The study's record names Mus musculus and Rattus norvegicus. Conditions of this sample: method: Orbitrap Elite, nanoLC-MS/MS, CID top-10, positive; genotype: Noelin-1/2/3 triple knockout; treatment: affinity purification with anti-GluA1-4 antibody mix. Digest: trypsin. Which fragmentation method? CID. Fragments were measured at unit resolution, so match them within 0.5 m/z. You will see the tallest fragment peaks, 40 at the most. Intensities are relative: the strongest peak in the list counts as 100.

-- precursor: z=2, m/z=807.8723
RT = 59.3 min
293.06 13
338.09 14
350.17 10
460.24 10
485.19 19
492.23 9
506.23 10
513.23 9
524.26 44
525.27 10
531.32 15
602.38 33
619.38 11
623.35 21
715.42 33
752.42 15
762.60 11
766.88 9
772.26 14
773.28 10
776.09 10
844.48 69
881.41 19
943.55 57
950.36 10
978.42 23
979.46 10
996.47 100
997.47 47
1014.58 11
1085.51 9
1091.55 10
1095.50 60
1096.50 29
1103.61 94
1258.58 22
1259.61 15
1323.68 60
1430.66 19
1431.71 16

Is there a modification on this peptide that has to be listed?
Yes, as follows: formylation on S7.

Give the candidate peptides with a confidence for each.
IAGDYVS(fo)EEVWYR, probability 90%

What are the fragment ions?
y7 = 996.47 | y8 = 1095.50 | y7 13C = 997.47 | y3 = 524.26 | y8 13C = 1096.50 | y7-18 = 978.42 | y9 = 1258.58 | y4 = 623.35 | y6 = 881.41 | y11 = 1430.66 | y11 13C = 1431.71 | y5 = 752.42 | y9 13C = 1259.61 | y2 = 338.09 | b6 = 619.38 | y3-18 = 506.23 | b10 = 1091.55 | y3 13C = 525.27 | a5 = 492.23